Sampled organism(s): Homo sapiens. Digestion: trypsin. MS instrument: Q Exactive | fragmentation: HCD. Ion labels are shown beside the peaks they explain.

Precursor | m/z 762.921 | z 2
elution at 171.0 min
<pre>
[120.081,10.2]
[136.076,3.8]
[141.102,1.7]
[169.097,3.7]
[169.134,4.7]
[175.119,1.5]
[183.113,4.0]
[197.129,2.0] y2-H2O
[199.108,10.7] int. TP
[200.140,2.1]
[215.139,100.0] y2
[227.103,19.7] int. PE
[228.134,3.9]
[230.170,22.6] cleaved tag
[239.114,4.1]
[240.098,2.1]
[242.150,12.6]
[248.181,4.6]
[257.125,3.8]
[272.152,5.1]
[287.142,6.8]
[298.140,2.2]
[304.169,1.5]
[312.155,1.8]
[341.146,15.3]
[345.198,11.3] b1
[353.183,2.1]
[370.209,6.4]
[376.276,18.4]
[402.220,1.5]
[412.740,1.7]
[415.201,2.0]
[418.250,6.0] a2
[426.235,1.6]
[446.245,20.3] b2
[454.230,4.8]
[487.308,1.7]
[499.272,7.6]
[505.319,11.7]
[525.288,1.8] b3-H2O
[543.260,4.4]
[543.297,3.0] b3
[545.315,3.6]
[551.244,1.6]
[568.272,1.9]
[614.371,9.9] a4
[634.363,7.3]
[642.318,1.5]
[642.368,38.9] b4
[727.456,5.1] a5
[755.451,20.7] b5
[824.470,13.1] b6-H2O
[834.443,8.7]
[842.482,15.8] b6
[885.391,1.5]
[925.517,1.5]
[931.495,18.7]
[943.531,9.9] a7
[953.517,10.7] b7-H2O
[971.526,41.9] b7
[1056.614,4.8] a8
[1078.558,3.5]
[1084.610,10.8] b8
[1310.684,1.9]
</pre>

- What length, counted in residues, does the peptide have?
  It contains 12 residues.

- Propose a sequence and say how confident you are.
  [TMT6plex]-DTPVLSELPEPV
Assignment confidence: almost certain

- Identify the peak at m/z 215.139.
  m/z 215.139 corresponds to y2, i.e. the last 2 residues (PV), charge 1+.

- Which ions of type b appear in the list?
  b1, b2, b3, b4, b5, b6, b7 and b8.

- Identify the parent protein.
  Adipocyte enhancer-binding protein 1 (AEBP1, Q8IUX7), residues 504 to 515.

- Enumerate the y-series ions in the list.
  y2.